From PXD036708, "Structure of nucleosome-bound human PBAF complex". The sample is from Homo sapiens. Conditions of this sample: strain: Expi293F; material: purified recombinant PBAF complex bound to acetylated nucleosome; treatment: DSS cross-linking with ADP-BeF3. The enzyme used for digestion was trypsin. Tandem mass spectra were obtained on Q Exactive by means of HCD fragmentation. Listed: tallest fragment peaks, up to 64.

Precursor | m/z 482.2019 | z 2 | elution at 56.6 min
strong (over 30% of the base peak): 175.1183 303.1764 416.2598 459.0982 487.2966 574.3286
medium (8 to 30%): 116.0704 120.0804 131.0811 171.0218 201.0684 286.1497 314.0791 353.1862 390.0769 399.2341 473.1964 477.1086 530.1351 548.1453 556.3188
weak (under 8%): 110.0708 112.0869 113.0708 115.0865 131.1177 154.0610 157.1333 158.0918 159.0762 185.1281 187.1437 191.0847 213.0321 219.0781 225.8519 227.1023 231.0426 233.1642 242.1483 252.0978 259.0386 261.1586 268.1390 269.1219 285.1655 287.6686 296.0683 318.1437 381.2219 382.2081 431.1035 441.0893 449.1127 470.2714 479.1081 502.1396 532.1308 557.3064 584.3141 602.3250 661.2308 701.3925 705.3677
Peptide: C(+39.99)DMSALQR
P(correct): 75%
Assignments: 112.0869 [immonium R-NH3], 131.0811 [internal SA-CO], 157.1333 [internal AL-CO], 158.0918 [y1-NH3], 159.0762 [internal SA], 175.1183 [y1], 185.1281 [internal AL], 191.0847 [internal MS-CO], 201.0684 [internal MS-H2O], 219.0781 [internal MS], 231.0426 [a2], 242.1483 [internal LQ], 259.0386 [b2], 285.1655 [y2-H2O], 286.1497 [y2-NH3], 287.6686 [y5++], 303.1764 [y2], 353.1862 [y6++], 390.0769 [b3], 399.2341 [y3-NH3], 416.2598 [y3], 449.1127 [a4], 459.0982 [b4-H2O], 470.2714 [y4-NH3], 473.1964 [prec-H2O++], 477.1086 [b4], 487.2966 [y4], 530.1351 [b5-H2O], 548.1453 [b5], 556.3188 [y5-H2O], 557.3064 [y5-NH3], 574.3286 [y5], 661.2308 [b6], 705.3677 [y6]